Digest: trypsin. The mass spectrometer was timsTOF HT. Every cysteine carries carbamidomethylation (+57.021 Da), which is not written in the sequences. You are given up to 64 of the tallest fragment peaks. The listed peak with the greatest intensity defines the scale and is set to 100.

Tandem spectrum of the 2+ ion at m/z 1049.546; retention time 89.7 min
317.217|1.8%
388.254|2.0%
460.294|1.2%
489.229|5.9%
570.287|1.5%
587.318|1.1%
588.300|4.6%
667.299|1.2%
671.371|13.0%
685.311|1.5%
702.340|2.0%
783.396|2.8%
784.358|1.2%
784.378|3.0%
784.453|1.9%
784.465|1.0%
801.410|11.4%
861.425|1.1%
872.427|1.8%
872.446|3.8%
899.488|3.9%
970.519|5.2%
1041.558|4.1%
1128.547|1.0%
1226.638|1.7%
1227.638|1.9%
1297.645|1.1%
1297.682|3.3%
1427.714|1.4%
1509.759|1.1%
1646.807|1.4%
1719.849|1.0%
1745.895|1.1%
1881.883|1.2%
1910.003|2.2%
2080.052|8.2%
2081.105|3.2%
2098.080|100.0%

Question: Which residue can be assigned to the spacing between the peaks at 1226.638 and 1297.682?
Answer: Gap: 71.044 | Match: alanine (A) | Residue mass: 71.037

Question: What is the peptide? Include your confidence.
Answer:
1) STSNVVNVAGQAADLPDAAVAK [near certain, 99%]

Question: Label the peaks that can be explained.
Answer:
- y3, 317.217
- y4, 388.254
- y7, 671.371
- y8, 784.453
- y9, 899.488
- y10, 970.519
- y11, 1041.558
- y13, 1226.638
- y14, 1297.682
- y20, 1910.003
- b5, 489.229
- b6, 588.300
- b7, 702.340
- b8, 801.410
- b9, 872.446
- b12, 1128.547
- b15, 1427.714
- b6-H2O, 570.287
- b7-NH3, 685.311
- b8-H2O, 783.396
- b8-NH3, 784.378
- p, 2098.080
- y13 isotope, 1227.638

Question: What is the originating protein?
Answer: Uncharacterized protein (A0A6M4B9K2, Pseudomonas phage), residues 171 to 192.

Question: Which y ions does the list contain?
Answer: y3, y4, y7, y8, y9, y10, y11, y13, y14 and y20.